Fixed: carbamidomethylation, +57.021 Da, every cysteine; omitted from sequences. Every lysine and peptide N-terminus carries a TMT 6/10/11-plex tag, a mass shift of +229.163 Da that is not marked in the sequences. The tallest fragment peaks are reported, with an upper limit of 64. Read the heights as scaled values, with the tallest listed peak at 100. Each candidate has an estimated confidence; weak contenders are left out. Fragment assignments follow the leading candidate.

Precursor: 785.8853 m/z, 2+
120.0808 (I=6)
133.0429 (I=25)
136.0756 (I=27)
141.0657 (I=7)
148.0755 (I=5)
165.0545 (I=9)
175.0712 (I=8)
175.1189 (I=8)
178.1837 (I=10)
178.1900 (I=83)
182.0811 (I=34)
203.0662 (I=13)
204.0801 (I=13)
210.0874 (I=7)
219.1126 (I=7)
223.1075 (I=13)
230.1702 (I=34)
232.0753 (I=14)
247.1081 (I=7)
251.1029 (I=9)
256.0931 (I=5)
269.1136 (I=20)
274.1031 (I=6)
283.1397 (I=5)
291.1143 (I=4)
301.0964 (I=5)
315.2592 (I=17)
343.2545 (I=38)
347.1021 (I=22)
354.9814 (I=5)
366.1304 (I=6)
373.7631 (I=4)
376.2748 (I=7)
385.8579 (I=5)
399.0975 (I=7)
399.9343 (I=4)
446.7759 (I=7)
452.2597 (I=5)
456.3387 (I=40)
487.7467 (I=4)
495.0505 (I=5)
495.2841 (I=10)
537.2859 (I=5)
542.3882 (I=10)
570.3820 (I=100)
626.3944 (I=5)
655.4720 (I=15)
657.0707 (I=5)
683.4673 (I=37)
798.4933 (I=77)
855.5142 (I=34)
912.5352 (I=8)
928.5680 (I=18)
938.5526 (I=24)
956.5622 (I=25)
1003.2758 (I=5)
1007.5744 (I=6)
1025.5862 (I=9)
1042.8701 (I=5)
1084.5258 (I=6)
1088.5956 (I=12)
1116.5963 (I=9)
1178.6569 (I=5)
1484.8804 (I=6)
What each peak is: 133.0429 C(cam) immonium; 136.0756 Y immonium; 175.0712 int. DS-CO; 182.0811 y1; 203.0662 int. DS; 204.0801 int. CA-CO; 230.1702 tag ion; 232.0753 int. CA; 251.1029 y2-H2O; 256.0931 int. DGT-H2O; 269.1136 y2; 274.1031 int. DGT; 315.2592 a1; 343.2545 b1; 347.1021 int. CAD; 366.1304 y3-H2O; 456.3387 b2; 542.3882 a3; 570.3820 b3; 655.4720 a4; 683.4673 b4; 798.4933 b5; 855.5142 b6; 928.5680 a7; 938.5526 b7-H2O; 956.5622 b7; 1088.5956 a8; 1116.5963 b8
Leading candidate: LLNLDGTCADSY
Est. probability: 99%
Modified residues: only the fixed ones
Calculated monoisotopic mass: 1569.7548 Da
Error: +0.8 ppm
Bond coverage: 10 of 11
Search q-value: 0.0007
Precursor neutral mass: 1569.756 Da
Termini: one end was not made by the enzyme

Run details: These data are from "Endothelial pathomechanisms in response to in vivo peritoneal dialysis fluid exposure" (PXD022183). The biological source of the sample is Homo sapiens. Proteins were subjected to digestion with trypsin. Setup: Q Exactive, HCD.